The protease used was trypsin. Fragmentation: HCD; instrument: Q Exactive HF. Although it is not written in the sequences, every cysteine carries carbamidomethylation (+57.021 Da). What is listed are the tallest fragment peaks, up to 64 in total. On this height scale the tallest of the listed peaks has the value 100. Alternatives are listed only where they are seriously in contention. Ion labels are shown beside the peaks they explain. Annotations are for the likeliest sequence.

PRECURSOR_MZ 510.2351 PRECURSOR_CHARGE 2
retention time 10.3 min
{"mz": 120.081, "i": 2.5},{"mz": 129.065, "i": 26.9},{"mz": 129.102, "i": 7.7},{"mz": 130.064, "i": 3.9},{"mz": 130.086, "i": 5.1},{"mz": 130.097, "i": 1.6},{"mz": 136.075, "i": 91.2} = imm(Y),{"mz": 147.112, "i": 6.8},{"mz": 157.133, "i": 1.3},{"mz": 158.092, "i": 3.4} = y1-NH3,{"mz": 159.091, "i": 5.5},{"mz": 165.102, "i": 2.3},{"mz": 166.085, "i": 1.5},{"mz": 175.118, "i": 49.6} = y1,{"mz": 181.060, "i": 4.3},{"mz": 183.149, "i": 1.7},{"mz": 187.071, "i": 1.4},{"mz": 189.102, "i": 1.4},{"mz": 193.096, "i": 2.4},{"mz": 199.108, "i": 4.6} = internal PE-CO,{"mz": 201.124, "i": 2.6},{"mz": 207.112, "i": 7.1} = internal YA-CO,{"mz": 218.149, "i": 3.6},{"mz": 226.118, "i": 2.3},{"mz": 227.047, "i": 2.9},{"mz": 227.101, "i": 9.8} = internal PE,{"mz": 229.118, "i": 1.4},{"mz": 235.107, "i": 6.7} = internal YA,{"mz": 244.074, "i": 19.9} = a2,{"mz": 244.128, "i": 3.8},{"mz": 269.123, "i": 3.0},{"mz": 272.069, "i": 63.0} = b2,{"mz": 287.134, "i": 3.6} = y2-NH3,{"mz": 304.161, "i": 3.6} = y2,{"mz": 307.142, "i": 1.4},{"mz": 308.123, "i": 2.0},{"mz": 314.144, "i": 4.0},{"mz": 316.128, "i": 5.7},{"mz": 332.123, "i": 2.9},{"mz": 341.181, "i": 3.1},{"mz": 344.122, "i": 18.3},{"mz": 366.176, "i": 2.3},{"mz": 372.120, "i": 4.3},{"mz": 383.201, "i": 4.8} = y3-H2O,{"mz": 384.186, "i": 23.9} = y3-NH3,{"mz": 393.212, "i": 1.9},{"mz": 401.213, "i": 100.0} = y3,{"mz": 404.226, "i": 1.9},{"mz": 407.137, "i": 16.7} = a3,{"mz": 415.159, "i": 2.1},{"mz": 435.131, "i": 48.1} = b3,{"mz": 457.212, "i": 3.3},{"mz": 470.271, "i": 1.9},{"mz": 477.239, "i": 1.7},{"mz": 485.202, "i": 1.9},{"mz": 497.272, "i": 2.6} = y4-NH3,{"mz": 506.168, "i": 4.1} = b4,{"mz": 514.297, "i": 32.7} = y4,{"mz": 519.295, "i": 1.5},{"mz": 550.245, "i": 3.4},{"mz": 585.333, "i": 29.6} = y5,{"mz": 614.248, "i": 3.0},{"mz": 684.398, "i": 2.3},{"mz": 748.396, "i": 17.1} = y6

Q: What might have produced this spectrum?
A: (-17.03)-QCYALPER - 0.99

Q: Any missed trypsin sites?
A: The peptide contains none.

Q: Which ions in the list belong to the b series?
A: b2, b3 and b4.

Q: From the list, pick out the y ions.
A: y1, y2, y3, y4, y5 and y6.